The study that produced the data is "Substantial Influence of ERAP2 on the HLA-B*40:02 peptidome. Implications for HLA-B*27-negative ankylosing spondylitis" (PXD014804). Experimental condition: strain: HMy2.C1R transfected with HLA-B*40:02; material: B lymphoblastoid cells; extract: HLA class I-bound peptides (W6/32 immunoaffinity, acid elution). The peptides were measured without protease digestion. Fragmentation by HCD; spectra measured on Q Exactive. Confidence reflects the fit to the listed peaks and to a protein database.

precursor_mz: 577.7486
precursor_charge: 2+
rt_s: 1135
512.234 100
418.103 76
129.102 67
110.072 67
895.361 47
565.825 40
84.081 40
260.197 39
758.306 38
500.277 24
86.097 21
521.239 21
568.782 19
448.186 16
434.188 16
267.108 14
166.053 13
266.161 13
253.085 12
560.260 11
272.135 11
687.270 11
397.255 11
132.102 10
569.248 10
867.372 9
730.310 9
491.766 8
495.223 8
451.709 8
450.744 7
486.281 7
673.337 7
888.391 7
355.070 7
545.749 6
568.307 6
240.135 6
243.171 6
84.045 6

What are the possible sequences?
HEVGHIDNSM(+15.99) (near certain)

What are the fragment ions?
- 166.053: y1
- 253.085: y2
- 888.391: y8
- 267.108: b2
- 560.260: b5
- 673.337: b6
- 451.709: b8 2+
- 495.223: b9 2+
- 545.749: parent-CH4SO 2+
- 84.045: immonium E-H2O
- 86.097: immonium L/I
- 110.072: immonium H

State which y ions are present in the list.
y1, y2 and y8.